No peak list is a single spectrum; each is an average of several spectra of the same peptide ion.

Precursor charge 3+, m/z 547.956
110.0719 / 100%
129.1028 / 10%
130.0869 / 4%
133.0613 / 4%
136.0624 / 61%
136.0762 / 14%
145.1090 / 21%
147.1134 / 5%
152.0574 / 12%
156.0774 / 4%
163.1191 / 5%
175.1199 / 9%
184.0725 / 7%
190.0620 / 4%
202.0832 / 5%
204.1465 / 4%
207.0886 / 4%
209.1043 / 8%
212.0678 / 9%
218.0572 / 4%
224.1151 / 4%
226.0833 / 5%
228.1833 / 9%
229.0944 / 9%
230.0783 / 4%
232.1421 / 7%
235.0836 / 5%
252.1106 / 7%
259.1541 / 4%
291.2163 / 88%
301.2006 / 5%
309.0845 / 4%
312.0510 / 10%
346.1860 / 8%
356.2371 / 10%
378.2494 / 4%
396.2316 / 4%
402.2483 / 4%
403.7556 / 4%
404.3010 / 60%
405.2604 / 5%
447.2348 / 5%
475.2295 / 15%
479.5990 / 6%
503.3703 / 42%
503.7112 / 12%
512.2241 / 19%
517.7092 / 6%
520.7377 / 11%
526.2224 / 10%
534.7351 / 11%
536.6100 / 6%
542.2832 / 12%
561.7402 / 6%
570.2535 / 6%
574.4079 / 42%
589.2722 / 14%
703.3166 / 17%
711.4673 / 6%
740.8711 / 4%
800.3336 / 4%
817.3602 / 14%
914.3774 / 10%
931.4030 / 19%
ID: (itraq4)-SNENNNNHAVLK(itraq4)
ID confidence: very high
PTMs: an iTRAQ 4-plex tag on the N-terminus and an iTRAQ 4-plex tag on K12 | Chemical formula: C62[13C]6H112N22[15N]2O23 | Calculated monoisotopic mass: 1640.8474 Da | Explained intensity: 66% | Cleavages seen: 11 of 11 | Residues whose order the peaks leave open: none
Annotation: 110.07 imm. H, 291.22 y(1), 404.30 y(2), 574.41 y(4), 503.37 y(3), 145.11 cleaved tag, 931.40 b(7), 703.32 b(5), 475.23 b(3), 817.36 b(6), 589.27 b(4), 542.28 parent-NH3^3, 534.74 b(8)^2, 526.22 b(8)-NH3^2, 914.38 b(7)-NH3, 356.24 y(5)^2, 229.09 internal NN, 209.10 internal HA, 346.19 b(2), 232.14 b(1), 252.11 internal NH, 711.47 y(5), 561.74 b(9)-NH3^2, 570.25 b(9)^2, 447.23 a(3), 224.12 internal NH-CO, 800.33 b(6)-NH3, 204.15 a(1)

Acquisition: Sampled organism(s): Plasmodium falciparum. Fragmentation mode: HCD.